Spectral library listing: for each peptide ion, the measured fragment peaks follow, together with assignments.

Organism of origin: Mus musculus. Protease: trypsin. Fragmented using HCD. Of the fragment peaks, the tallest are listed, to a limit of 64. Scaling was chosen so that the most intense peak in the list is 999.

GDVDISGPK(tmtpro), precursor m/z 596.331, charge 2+
(145.0607 | 27) [a2]
(173.0556 | 58) [b2]
(187.1077 | 32) [int. DV-28]
(201.1232 | 128) [int. IS]
(215.1025 | 122) [int. DV]
(226.1184 | 22)
(229.1181 | 54) [int. DI]
(230.1698 | 13)
(233.1796 | 12)
(235.1109 | 21)
(241.1183 | 31)
(244.1293 | 18) [a3]
(253.1216 | 59)
(260.0876 | 23)
(272.1239 | 92) [b3]
(274.6904 | 59)
(286.1396 | 36)
(288.0828 | 22)
(303.2014 | 19)
(305.2133 | 20) [whole tag]
(316.1505 | 26) [int. DIS]
(317.1089 | 18)
(328.1657 | 36)
(330.1295 | 30) [int. DVD]
(340.1868 | 27)
(346.7167 | 13) [y4^2]
(355.1606 | 14)
(359.1561 | 20) [a4]
(369.1400 | 30) [b4-18]
(381.1405 | 27)
(387.1509 | 298) [b4]
(388.2878 | 23)
(400.2063 | 14)
(401.1664 | 72)
(426.1847 | 20)
(429.1613 | 16)
(430.1919 | 13)
(451.3204 | 123) [y1]
(454.2292 | 15)
(455.2137 | 50)
(456.1726 | 21)
(472.2401 | 68) [a5]
(474.1833 | 41)
(482.2251 | 13) [b5-18]
(488.1992 | 18)
(496.1671 | 23)
(500.2349 | 69) [b5]
(513.1942 | 14)
(531.2042 | 21)
(547.3602 | 31)
(548.3734 | 410) [y2]
(556.3652 | 14)
(559.2729 | 13) [a6]
(563.2820 | 16)
(564.3228 | 24)
(569.2560 | 15) [b6-18]
(587.2657 | 25) [b6]
(605.3949 | 430) [y3]
(626.2783 | 12) [b7-18]
(644.2875 | 13) [b7]
(674.4163 | 41) [y4-18]
(692.4266 | 999) [y4]
(805.5109 | 78) [y5]
(920.5370 | 55) [y6]
Estimated confidence: secure